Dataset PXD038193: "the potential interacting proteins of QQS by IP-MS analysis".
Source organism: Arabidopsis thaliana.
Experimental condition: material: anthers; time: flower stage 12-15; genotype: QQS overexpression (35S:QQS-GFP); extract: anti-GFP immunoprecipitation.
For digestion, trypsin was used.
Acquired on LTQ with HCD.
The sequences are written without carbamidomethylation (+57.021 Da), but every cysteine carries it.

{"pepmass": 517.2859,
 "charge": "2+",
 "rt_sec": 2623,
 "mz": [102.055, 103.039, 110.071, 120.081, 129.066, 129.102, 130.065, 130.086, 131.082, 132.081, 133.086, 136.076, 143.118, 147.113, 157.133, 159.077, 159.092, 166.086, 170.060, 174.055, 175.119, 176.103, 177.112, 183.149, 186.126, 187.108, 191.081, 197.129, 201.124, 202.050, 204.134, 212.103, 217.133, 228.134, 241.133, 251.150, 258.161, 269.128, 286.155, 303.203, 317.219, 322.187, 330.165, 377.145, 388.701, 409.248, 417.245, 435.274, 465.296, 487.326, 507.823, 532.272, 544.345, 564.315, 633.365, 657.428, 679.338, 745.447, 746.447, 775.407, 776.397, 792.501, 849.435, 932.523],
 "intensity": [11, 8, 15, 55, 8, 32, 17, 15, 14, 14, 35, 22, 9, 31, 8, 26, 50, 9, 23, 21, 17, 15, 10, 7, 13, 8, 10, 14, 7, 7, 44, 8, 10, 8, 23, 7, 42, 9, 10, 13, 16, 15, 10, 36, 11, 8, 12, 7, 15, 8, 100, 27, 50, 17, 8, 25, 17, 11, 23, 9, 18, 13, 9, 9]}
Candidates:
1) TGW[+31.9898]IGGLLGK, probability 0.45
2) TGW[+31.9898]LGGLLGK, probability 0.45
Mass alone cannot separate the I and L versions.
Observed mass: 1032.557 Da
Assignments under the best match:
147.113 → y_1
204.134 → y_2
317.219 → y_3
487.326 → y_5
544.345 → y_6
657.428 → y_7
932.523 → y_9
159.077 → b_2
377.145 → b_3
129.102 → y_1-H2O
130.086 → y_1-NH3
186.126 → y_2-H2O
187.108 → y_2-NH3
131.082 → a_2
228.134 → int. IGG
159.092 → immonium W